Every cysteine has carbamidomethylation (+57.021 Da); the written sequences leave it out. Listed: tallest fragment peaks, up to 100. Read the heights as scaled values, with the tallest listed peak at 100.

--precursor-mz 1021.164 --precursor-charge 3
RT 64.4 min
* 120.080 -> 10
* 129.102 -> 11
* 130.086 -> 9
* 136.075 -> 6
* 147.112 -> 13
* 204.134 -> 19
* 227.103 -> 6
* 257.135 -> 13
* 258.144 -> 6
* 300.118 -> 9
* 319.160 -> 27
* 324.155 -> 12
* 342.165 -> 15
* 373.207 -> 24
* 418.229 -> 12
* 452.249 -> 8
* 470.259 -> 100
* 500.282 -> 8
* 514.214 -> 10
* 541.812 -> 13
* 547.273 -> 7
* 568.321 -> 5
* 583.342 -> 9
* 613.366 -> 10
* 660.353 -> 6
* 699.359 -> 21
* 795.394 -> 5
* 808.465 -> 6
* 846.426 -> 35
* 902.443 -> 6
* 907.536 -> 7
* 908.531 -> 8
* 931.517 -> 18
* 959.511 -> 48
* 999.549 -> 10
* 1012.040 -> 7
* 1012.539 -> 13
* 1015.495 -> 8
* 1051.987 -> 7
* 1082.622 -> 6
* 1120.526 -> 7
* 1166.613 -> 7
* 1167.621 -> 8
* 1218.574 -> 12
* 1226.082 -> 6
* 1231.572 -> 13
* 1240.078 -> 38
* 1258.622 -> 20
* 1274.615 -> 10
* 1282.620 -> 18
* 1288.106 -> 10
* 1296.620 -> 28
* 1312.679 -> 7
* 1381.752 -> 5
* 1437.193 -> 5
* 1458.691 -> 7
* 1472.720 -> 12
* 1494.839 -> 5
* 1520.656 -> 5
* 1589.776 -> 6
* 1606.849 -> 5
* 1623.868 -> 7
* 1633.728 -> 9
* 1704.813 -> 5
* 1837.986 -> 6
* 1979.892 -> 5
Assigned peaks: 147.112 [y1], 373.207 [y3], 470.259 [y4], 583.342 [y5], 1082.622 [y9], 541.812 [y9++], 1312.679 [y11], 1589.776 [y13], 795.394 [y13++], 1704.813 [y14], 902.443 [y15++], 1051.987 [y18++], 257.135 [b2], 568.321 [b5], 699.359 [b6], 846.426 [b7], 959.511 [b8], 1258.622 [b11], 1472.720 [b13], 1979.892 [b17], 1240.078 [b21++], 1296.620 [b22++], 129.102 [y1-H2O], 130.086 [y1-NH3], 258.144 [y2-H2O], 452.249 [y4-H2O], 1231.572 [b21-NH3++], 1288.106 [b22-NH3++], 931.517 [a8], 1015.495 [precursor-NH3+++], 227.103 [internal PE], 300.118 [internal PSD], 324.155 [internal PPE], 500.282 [internal IRTE], 514.214 [internal PSDVD], 120.080 [imm F], 136.075 [imm Y]
Call: [Carbamyl]-GRPITMFIPSDVDNYDDIRTELPPEK
Chance of being right: 99%
Not ruled out: none
Chemical formula: C134H209N35O45S
Calculated mass: 3060.4863 Da
Bond coverage: 14 of 25
From protein: Echinoderm microtubule-associated protein-like 4 (EML4, Q9HC35)
Position in protein: 233-258
Species: Homo sapiens
Precursor neutral mass: 3060.470 Da

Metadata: Organism(s): Homo sapiens. Experimental condition: clinical group: histologically normal; time: adult; material: CD4+ T cells; extract: basic reversed-phase peptide fractionation; method: basic reversed-phase fractionation, LTQ Orbitrap Elite; fraction: 24. Proteins were digested with trypsin. Frag. method: HCD.